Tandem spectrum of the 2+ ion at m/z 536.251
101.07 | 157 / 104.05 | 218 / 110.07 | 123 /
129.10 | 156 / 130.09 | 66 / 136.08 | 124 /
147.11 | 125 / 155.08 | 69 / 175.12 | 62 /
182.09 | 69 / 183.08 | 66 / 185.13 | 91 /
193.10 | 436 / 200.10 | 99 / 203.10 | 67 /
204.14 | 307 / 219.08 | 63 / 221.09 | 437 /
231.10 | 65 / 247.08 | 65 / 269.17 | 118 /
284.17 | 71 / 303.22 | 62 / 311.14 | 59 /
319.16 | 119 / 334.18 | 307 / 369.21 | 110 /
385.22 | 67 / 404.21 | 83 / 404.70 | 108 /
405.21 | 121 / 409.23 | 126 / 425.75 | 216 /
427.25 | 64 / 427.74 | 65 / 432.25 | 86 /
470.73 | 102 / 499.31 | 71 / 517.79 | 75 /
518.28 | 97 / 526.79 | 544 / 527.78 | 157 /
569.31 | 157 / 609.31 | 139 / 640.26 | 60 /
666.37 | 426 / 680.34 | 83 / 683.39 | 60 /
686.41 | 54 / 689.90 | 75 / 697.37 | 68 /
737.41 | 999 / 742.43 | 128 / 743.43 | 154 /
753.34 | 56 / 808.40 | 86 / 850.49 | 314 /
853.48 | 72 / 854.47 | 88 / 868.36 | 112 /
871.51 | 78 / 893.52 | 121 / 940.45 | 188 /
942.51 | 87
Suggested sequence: MDQQHLDGK
Assignment confidence: near certain, 99%
Mods: none
Formula: C43H70N14O16S
Intensity explained: 28%
Backbone bonds with an ion: 8 of 8
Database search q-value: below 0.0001
Protein match: L-glutamate gamma-semialdehyde dehydrogenase (putA, Q725V6)
Residues: 1-9
Measured neutral mass: 1070.487 Da
Order not fixed by the main ion series: none
Ions assigned:
101.07,imm(Q)
104.05,imm(M)
110.07,imm(H)
129.10,y1-H2O
130.09,y1-NH3
147.11,y1
204.14,y2
219.08,a2
247.08,b2
319.16,y3
404.21,y7-H2O^2+
404.70,y7-NH3^2+
432.25,y4
470.73,y8^2+
569.31,y5
640.26,b5
680.34,y6-NH3
697.37,y6
753.34,b6
808.40,y7-NH3
868.36,b7
940.45,y8
Probably mixed in: GYIAEPHRK/2 at m/z 535.80, with b2 221.09, y2 303.22, b3 334.18, b4 405.21, y5 666.37, y6 737.41, y7 850.49

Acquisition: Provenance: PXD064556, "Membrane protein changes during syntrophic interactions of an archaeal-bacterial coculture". The study covers Nitratidesulfovibrio vulgaris str. Hildenborough and Methanococcus maripaludis S2. Sample conditions: material: whole cells; medium: CCMA medium, anaerobic, 37 °C; time: stationary phase. Protease used: trypsin. MS2 spectra: HCD, acquired on Orbitrap Exploris 480.